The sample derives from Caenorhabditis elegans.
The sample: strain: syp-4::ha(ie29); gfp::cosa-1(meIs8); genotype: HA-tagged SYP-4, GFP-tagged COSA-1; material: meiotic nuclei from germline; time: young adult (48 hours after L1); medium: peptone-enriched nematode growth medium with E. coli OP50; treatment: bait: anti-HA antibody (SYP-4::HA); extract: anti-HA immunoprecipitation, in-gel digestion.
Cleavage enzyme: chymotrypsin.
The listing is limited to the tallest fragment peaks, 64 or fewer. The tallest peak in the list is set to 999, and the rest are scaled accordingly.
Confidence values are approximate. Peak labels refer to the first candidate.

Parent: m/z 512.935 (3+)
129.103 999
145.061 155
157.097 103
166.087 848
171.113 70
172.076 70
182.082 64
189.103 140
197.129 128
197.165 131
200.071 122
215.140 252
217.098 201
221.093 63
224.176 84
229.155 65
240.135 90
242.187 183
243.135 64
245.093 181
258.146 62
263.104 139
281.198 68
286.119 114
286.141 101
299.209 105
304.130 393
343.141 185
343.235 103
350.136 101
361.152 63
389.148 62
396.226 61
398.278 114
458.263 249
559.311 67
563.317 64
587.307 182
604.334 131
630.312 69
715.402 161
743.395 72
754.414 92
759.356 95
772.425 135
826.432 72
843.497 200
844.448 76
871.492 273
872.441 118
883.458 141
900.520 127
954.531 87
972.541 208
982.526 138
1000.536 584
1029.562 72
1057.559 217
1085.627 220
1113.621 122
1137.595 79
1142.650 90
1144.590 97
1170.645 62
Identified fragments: 166.087 = y1+ +F, 242.187 = b2+ +KL, 343.235 = b3+ +T, 458.263 = b4+ +D, 587.307 = b5+ +E, 715.402 = b6+ +K, 772.425 = b7+ +G, 871.492 = b8+ +V, 1000.536 = b9+ +E, 1113.621 = b10+ +I, 1170.645 = b11+ +G, 263.104 = y2-NH3+, 350.136 = y3-NH3+, 224.176 = b2-H2O+, 754.414 = b7-H2O+, 982.526 = b9-H2O+, 559.311 = a5+, 843.497 = a8+, 972.541 = a9+, 1085.627 = a10+, 1142.650 = a11+, 240.135 = IGS-H2O internal, 258.146 = IGS internal, 286.141 = GVE internal
Sequence: KLTDEKGVEIGSNF
Reliability: very strong, 99%
Elemental formula: C67H109N17O24
Calculated mass: 1535.7831 Da
Matched intensity: 45%
Bond coverage: 11 of 13
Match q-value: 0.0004
From protein: peptidylprolyl isomerase (fkb-4, Q23338)
Residues: 60-73
Precursor neutral mass: 1535.783 Da